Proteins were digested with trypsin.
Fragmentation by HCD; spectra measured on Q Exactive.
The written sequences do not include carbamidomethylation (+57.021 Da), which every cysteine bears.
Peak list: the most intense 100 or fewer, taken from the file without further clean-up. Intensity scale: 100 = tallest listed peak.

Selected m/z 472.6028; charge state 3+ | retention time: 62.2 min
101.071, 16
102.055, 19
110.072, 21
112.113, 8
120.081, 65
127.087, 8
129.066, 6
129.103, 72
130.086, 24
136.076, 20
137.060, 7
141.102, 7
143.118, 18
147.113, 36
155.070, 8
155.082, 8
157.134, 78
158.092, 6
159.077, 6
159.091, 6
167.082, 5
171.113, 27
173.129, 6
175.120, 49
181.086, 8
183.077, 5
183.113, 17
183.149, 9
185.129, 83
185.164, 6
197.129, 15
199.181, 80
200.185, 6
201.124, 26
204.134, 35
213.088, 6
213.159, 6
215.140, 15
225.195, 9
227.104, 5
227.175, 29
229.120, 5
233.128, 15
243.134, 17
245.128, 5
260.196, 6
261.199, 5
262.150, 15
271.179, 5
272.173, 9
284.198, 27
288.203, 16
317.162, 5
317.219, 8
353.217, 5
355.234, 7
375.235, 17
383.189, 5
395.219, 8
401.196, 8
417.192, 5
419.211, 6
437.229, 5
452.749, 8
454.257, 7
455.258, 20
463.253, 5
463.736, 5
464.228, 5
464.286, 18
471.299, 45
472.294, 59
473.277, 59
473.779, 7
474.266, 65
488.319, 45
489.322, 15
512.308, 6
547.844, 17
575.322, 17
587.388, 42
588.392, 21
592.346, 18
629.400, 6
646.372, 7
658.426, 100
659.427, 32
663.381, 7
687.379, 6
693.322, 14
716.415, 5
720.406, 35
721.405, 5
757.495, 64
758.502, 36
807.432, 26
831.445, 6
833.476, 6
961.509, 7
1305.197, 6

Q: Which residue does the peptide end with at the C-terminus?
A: It is lysine (K).

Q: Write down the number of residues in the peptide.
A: Its length is 14 residues.

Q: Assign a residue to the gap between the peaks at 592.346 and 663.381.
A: With a residue mass of 71.037, alanine (A) matches the gap of 71.035.

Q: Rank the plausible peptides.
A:
- LIEVGPSGAQFLGK, probability 0.99

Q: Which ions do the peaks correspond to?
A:
m/z 101.071: immonium Q
m/z 102.055: immonium E
m/z 120.081: immonium F
m/z 129.103: y1-18
m/z 130.086: y1-17
m/z 147.113: y1
m/z 199.181: a2
m/z 200.185: a2 iso1
m/z 204.134: y2
m/z 227.175: b2
m/z 317.219: y3
m/z 383.189: internal EVGP
m/z 395.219: y8-18(2+)
m/z 452.749: y9(2+)
m/z 464.286: y4
m/z 512.308: b5
m/z 575.322: y5-17
m/z 592.346: y5
m/z 663.381: y6
m/z 720.406: y7
m/z 721.405: y7 iso1
m/z 807.432: y8
m/z 961.509: y10
Apparently also in the isolation window: ALVAVLLSR (2+, m/z 471.31): y1 175.120, b2 185.129, y2 262.150, b3 284.198, b4 355.234, y3 375.235, y4 488.319, y5 587.388, y6 658.426, y7 757.495